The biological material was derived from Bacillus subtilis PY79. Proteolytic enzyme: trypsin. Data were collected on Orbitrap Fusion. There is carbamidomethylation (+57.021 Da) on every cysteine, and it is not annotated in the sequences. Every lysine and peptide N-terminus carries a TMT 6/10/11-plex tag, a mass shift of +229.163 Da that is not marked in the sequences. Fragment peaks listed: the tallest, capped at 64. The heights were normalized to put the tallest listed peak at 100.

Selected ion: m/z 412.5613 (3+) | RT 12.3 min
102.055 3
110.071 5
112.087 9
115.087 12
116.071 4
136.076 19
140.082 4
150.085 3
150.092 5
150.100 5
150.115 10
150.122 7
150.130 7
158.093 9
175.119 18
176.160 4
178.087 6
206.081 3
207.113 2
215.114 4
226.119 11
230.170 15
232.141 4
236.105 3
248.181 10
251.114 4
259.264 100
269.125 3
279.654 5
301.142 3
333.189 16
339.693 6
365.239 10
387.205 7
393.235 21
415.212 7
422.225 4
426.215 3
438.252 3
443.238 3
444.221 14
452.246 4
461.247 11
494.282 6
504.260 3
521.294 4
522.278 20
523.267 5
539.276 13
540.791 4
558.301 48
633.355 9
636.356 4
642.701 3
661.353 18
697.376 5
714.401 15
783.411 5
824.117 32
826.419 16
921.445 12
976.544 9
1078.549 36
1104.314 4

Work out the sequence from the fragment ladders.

The 3+ precursor at m/z 412.5613 corresponds to a neutral mass of 1234.662 Da.

y series, C-terminal residue first, counted from water plus a proton (19.018):
y1 175.119: +156.101 = R
y2 232.141: +57.022 = G
y3 333.189: +101.048 = T
y4 461.247: +128.058 = Q
y5 558.301: +97.054 = P
y6 714.401: +156.100 = R
Whole peptide (MH+) minus the last y ion: 521.27 = possibly E + Y, after taking off the terminal +229.16 (order not shown)

From the N-terminus, the b series, with one proton (1.007) as its origin:
b1 393.235: +392.228 = Y with the terminal +229.16
b2 522.278: +129.043 = E

The assignment is YERPQTGR, and calculation gives its mass as 1234.662 Da.

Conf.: 99%
Ion assignments: 102.055 = imm. E | 112.087 = imm. R-NH3 | 136.076 = imm. Y | 158.093 = y(1)-NH3 | 175.119 = y(1) | 215.114 = y(2)-NH3 | 226.119 = internal PQ | 230.170 = intact tag | 232.141 = y(2) | 279.654 = y(5)^2+ | 333.189 = y(3) | 339.693 = b(3)^2+ | 365.239 = a(1) | 393.235 = b(1) | 422.225 = y(7)^2+ | 443.238 = y(4)-H2O | 444.221 = y(4)-NH3 | 452.246 = b(5)^2+ | 461.247 = y(4) | 494.282 = a(2) | 522.278 = b(2) | 558.301 = y(5) | 661.353 = b(3)-NH3 | 697.376 = y(6)-NH3 | 714.401 = y(6) | 826.419 = y(7)-NH3